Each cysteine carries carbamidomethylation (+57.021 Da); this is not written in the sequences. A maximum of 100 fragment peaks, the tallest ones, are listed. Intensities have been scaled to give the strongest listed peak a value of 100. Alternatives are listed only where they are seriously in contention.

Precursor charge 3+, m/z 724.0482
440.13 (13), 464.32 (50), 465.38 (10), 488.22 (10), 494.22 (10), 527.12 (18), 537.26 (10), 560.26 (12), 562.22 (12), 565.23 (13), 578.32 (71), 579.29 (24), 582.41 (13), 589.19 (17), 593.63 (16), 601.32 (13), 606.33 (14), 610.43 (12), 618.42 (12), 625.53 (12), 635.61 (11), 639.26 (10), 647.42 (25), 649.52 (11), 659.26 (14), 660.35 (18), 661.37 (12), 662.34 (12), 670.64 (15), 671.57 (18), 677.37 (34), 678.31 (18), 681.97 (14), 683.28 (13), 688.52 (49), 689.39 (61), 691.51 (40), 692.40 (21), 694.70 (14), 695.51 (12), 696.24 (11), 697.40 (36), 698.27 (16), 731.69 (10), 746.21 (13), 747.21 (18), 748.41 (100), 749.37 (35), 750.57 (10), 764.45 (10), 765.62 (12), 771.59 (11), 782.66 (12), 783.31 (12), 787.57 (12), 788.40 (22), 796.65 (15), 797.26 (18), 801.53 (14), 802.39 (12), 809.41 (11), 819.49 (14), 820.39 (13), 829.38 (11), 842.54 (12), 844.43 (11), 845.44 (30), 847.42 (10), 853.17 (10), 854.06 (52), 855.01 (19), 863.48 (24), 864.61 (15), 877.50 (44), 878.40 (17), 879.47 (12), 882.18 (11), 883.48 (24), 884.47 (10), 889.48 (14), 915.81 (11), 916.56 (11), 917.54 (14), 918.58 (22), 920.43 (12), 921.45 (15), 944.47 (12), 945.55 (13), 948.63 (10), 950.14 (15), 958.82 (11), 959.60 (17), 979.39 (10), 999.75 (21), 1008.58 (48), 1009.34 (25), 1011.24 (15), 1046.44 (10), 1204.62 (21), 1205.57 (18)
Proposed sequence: QHNILASVGEDEEGINPLVK(+8)
P(correct): 99%
Modified residues: a heavy SILAC label on K20; Theoretical neutral mass: 2169.1157 Da; Precursor error: +3.3 ppm; Matched intensity: 36%; Protein match: Vacuolar protein sorting-associated protein 11 homolog (VPS11, Q9H270); Protein positions: 95-114; Observed mass: 2169.123 Da; Order not fixed by the main ion series: Q1-L5, E10-E12, P17-V19
Interpreted peaks:
ion	m/z
y7	748.41
y5	578.32
b16^2	854.06
y4	464.32
b19^2	1008.58
y8	877.50
y6	691.51
y7 iso1	749.37
b6	677.37
b12^2	647.42
y5 iso1	579.29
b8	863.48
y6 iso1	692.40
b6 iso1	678.31
b6-NH3	660.35
y8 iso1	878.40
b8 iso1	864.61
b5	606.33
b9	920.43
b7	764.45
y4 iso1	465.38

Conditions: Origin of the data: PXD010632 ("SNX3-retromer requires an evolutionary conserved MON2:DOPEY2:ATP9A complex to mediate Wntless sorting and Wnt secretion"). The sample comes from Homo sapiens. Sample details: strain: RPE-1; material: cell lysate; extract: GFP nanotrap immunoprecipitation; silac channels: GFP (light), GFP-SNX3 (medium), GFP-SNX12 (heavy). Enzymatic digestion was performed using trypsin. Instrument: LTQ Orbitrap Velos; fragmentation: CID. Low-resolution MS/MS; allow 0.5 m/z on fragment masses.